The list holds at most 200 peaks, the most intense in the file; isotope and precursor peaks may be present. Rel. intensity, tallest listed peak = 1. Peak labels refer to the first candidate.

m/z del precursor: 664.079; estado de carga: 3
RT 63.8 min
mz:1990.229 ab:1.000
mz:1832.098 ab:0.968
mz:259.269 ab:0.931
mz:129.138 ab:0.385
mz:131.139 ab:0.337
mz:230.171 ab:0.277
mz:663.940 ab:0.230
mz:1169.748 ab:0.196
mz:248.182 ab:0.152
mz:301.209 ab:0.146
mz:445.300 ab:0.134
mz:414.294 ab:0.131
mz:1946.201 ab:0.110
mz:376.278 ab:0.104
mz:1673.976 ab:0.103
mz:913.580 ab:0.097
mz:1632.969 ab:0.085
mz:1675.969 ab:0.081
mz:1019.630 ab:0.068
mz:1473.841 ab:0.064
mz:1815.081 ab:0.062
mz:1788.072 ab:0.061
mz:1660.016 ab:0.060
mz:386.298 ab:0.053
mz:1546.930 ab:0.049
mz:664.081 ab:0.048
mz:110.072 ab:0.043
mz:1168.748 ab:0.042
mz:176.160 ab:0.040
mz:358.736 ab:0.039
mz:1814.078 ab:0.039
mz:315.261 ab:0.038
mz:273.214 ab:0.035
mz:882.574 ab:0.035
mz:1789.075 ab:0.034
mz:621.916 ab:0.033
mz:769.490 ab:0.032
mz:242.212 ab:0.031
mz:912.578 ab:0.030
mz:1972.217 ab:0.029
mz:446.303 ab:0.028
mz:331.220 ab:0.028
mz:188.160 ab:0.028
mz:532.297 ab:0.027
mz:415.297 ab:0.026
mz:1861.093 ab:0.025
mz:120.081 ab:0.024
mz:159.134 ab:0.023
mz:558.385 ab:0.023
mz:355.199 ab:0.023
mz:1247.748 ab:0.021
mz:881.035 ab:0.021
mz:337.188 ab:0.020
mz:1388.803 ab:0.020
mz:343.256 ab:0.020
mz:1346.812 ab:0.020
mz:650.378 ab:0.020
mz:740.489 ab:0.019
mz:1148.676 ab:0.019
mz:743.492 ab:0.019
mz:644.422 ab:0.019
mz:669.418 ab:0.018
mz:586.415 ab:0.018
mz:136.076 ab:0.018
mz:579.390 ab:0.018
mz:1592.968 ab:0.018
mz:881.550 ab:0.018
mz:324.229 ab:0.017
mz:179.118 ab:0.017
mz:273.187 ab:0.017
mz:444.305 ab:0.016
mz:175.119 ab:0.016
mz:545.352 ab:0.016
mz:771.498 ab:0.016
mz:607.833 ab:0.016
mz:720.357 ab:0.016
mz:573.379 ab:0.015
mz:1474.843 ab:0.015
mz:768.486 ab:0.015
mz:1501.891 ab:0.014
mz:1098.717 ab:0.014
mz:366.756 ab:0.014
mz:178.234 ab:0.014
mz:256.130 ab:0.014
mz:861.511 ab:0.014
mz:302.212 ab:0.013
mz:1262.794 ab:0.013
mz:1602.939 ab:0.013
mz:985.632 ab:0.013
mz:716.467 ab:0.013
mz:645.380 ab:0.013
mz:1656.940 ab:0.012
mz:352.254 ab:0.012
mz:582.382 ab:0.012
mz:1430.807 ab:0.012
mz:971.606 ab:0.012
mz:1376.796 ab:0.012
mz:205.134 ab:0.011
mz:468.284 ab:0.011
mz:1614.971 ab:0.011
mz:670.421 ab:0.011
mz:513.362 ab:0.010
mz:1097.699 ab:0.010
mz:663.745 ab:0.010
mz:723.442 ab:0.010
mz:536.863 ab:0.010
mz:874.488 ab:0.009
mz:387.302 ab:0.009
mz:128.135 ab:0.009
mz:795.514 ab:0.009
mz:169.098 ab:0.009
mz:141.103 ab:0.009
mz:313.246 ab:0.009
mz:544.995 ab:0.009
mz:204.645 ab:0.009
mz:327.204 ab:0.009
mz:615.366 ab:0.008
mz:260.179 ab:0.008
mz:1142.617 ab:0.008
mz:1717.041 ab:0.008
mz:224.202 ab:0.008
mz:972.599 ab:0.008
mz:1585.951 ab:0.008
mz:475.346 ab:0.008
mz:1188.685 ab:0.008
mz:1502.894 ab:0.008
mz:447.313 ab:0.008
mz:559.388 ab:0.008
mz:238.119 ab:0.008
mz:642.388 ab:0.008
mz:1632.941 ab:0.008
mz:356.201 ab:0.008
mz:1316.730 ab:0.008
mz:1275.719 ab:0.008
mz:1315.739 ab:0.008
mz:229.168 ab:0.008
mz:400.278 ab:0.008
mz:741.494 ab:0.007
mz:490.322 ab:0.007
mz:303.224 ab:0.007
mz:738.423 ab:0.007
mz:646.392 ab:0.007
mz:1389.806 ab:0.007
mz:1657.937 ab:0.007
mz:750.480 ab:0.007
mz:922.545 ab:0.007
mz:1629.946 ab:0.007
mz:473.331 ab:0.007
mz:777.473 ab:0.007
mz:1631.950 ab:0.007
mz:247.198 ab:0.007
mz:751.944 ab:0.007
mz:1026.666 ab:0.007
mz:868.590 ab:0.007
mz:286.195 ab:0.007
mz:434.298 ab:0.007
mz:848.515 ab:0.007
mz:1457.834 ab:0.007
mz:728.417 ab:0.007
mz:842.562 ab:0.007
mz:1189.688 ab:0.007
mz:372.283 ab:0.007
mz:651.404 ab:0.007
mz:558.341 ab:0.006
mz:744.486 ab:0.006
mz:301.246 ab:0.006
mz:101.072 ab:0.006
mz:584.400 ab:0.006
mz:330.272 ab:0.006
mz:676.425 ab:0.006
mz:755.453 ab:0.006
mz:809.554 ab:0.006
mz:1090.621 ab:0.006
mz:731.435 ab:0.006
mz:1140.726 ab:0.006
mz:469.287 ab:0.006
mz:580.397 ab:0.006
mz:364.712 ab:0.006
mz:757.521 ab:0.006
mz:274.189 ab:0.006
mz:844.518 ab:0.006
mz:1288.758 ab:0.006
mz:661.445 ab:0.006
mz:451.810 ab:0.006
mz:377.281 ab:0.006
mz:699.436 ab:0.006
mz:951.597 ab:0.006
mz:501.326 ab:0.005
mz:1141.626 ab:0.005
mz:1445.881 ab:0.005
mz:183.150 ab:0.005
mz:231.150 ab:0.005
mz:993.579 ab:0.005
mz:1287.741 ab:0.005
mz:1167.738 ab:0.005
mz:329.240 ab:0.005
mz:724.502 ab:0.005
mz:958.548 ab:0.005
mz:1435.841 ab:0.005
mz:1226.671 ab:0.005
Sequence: no confident match
Neutral mass: 1989.215 Da

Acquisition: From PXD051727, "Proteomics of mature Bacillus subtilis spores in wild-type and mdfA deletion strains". The sample analysed here came from Bacillus subtilis PY79. The sample: strain: PY79; material: mature spores; extract: high pH reversed-phase peptide fraction; fraction: 7. The proteins were cleaved with trypsin. Acquired on Orbitrap Fusion.